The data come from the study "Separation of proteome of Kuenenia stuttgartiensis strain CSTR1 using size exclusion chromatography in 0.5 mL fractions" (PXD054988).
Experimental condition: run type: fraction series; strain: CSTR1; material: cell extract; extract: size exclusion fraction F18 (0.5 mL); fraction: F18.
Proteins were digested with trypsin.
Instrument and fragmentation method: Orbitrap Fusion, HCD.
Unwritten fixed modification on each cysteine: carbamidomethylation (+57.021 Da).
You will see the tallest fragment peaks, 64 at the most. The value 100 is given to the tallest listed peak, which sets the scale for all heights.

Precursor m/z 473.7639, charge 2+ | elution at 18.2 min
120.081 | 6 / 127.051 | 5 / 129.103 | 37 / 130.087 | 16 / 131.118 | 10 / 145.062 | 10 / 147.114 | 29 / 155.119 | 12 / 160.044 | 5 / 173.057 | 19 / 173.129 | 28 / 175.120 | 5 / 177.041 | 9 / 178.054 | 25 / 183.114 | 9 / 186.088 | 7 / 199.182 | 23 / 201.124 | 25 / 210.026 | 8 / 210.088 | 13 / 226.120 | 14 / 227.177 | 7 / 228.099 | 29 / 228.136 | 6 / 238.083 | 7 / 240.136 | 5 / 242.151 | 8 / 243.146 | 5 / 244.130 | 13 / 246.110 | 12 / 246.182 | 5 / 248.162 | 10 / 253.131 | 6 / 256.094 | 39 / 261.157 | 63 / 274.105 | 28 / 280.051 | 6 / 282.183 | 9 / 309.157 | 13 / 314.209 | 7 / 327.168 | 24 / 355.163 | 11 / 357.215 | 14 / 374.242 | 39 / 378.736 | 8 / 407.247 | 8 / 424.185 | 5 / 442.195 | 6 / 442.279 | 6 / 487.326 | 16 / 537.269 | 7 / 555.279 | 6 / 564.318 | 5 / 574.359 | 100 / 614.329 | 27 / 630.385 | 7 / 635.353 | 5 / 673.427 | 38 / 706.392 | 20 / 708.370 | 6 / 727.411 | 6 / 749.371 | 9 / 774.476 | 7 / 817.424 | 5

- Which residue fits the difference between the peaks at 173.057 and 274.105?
  For a gap of 101.048, the match is threonine (T), with residue mass 101.048.

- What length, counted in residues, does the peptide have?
  9 residues.

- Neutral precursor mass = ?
  Taking the proton mass 1.00728 off the m/z and then multiplying by 2 gives 945.513 Da.

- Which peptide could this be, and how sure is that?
  #1 DGTVSIINK (prob. 99%)

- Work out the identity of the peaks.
  129.10 = y1-H2O | 130.09 = y1-NH3 | 145.06 = a2 | 147.11 = y1 | 173.06 = b2 | 173.13 = int. TV-CO | 183.11 = int. TV-H2O | 199.18 = int. II-CO | 201.12 = int. TV | 227.18 = int. II | 228.14 = int. IN | 243.15 = y2-H2O | 244.13 = y2-NH3 | 246.11 = a3 | 256.09 = b3-H2O | 261.16 = y2 | 274.11 = b3 | 314.21 = int. SII | 355.16 = b4-H2O | 357.22 = y3-NH3 | 374.24 = y3 | 378.74 = y7-H2O^2 | 407.25 = y8-H2O^2 | 442.20 = b5-H2O | 487.33 = y4 | 555.28 = b6-H2O | 574.36 = y5 | 673.43 = y6 | 774.48 = y7

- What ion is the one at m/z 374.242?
  For m/z 374.242, the assignment is y3: the last 3 residues (INK), charge 1+.